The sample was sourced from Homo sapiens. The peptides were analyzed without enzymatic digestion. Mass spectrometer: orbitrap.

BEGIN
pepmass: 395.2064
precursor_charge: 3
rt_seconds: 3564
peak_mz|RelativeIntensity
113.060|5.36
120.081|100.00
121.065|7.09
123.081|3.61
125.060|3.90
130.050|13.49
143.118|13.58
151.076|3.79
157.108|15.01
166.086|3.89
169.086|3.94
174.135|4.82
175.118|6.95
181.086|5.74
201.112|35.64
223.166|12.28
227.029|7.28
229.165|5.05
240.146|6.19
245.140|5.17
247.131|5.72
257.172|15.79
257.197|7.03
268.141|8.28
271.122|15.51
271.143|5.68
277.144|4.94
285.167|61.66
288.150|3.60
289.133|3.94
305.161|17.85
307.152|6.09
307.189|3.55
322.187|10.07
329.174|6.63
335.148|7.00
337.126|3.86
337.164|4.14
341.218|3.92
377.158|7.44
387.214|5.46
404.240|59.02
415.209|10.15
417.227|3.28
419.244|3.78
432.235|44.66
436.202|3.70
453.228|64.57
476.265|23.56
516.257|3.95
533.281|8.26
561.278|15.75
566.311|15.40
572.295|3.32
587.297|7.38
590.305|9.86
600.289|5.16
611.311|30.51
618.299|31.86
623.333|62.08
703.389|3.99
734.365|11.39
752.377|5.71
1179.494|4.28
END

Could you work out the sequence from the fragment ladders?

The precursor ion at m/z 395.2064 carries charge 3+, so its neutral mass is 1182.597 Da.

The y series goes from the C-terminus, and its starting value is water plus a proton (19.018):
y1 166.086: +147.068 = F
y2 322.187: +156.101 = R
y3 453.228: +131.041 = M
y4 566.311: +113.083 = L/I
y5 623.333: +57.022 = G
y6 752.377: +129.044 = E
Intact peptide (MH+) less the final y ion: 431.23 = unidentified residues

We read the b series from the N-terminus, starting from a proton (1.007):
b2 285.167: +284.160 = a mass that would fit Q + R
b3 432.235: +147.068 = F
b4 561.278: +129.043 = E
b5 618.299: +57.021 = G

These singly charged ions give only part of the sequence: <gap 284.160>FEGLMRF. Each L may be isoleucine.

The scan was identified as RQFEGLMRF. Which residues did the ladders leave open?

284.160 Da is RQ, whose residues add up to 284.160.
Peptide mass: 1182.597 Da (calculated).

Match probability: 0.99
Ion assignments: 166.09 y1, 322.19 y2, 453.23 y3, 566.31 y4, 623.33 y5, 752.38 y6, 285.17 b2, 432.24 b3, 561.28 b4, 618.30 b5, 305.16 y2-NH3, 436.20 y3-NH3, 734.37 y6-H2O, 268.14 b2-NH3, 415.21 b3-NH3, 600.29 b5-H2O, 257.17 a2, 404.24 a3, 533.28 a4, 590.31 a5, 288.15 int MR, 120.08 F immonium